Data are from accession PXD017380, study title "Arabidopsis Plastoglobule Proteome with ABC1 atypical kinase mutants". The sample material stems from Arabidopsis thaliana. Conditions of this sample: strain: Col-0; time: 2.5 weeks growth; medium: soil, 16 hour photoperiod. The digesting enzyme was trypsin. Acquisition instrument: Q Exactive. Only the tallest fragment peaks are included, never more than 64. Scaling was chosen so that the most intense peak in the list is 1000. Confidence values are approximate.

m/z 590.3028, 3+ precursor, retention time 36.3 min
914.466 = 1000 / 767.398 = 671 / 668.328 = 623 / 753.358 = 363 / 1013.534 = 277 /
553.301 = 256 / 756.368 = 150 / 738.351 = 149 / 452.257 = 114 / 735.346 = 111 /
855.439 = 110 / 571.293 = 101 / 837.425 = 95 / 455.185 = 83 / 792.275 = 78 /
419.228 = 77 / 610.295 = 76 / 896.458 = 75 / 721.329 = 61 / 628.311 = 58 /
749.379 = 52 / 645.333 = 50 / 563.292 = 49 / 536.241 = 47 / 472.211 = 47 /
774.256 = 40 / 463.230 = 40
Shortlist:
- GQVQGTGQVFVDTFGTK [near certain, 99%]
Modifications: none | Monoisotopic mass: 1767.8792 Da | Precursor mass error: +4.2 ppm | Share of listed intensity explained: 78% | From protein: Peptidyl-prolyl cis-trans isomerase FKBP17-2, chloroplastic (FKBP17-2, Q9LDY5) | Location: 150-166 | Organism: Arabidopsis thaliana | Observed mass: 1767.887 Da
Labelled peaks: y4 (452.257); y5 (553.301); y6 (668.328); y7 (767.398); y8 (914.466); y9 (1013.534); b6 (571.293); b7 (628.311); b8 (756.368); b9 (855.439); y7-H2O (749.379); y8-H2O (896.458); b7-H2O (610.295); b8-H2O (738.351); b9-H2O (837.425)